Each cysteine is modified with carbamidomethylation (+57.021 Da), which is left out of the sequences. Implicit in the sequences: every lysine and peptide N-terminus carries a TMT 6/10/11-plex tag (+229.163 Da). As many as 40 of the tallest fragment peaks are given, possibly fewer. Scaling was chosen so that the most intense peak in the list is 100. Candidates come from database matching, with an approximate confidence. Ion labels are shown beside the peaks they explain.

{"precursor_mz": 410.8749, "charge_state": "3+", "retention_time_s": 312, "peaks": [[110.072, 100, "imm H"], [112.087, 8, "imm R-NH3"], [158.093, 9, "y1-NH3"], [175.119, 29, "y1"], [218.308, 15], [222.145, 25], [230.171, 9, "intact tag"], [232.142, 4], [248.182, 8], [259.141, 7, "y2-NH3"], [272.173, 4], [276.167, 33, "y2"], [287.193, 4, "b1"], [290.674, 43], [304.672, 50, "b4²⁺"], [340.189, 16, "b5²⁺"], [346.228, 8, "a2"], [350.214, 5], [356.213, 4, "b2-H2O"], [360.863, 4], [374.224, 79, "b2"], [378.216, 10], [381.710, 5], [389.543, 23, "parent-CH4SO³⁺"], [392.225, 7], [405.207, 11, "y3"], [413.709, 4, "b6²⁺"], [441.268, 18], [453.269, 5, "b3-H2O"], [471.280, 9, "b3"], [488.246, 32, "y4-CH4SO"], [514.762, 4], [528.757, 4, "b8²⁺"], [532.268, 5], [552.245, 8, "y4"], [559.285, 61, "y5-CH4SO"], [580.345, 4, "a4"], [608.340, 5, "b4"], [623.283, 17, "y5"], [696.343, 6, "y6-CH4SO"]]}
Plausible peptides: {"GSPHAM[Oxidation]ETR": "99%"}
Modified residues: oxidation on M6
Formula: C47[13C]4H84N15[15N]O17S
Source protein: Prefoldin subunit 3 (Vbp1, A6KU95)
Species: Rattus norvegicus
Order taken from the database: none

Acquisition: Sample from Rattus norvegicus. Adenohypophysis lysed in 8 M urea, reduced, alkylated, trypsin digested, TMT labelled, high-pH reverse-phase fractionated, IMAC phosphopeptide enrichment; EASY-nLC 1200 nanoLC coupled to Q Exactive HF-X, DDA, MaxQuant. Protein cleavage by trypsin. Fragmentation was carried out by HCD.